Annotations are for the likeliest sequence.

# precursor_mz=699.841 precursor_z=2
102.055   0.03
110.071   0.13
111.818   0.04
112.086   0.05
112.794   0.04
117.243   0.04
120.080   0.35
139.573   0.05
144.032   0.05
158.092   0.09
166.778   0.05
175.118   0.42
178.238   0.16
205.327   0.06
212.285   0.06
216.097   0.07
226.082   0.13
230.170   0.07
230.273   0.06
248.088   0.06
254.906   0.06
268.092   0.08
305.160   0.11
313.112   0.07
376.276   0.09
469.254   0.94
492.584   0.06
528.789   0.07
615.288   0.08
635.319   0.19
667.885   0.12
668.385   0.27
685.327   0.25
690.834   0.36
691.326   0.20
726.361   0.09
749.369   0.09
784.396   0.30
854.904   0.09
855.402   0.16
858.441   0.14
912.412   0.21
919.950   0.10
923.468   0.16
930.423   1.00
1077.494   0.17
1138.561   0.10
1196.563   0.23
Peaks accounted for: 175.118 [y1] | 469.254 [y3] | 685.327 [y5] | 784.396 [y6] | 635.319 [y10(2+)] | 615.288 [b5] | 930.423 [b8] | 1077.494 [b9] | 158.092 [y1-NH3] | 305.160 [y2-NH3] | 923.468 [y7-NH3] | 1138.561 [y9-NH3] | 226.082 [b2-H2O] | 313.112 [b3-H2O] | 912.412 [b8-H2O] | 102.055 [a1] | 216.097 [a2] | 690.834 [precursor-H2O(2+)] | 691.326 [precursor-NH3(2+)] | 112.086 [imm. R-NH3] | 120.080 [imm. F]
Leading candidate: ENSQRVTDFFR
Chance of being right: 0.99
Modified residues: none
Elemental formula: C60H91N19O20
Share of listed intensity explained: 68%
Bonds covered: 6 of 10
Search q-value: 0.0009
Measured neutral mass: 1397.667 Da

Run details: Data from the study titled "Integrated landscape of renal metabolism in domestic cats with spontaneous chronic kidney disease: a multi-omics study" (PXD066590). Species sampled: Felis catus. Sample conditions: material: kidney medulla. Digested with trypsin. The mass spectrometer was Orbitrap Fusion Lumos.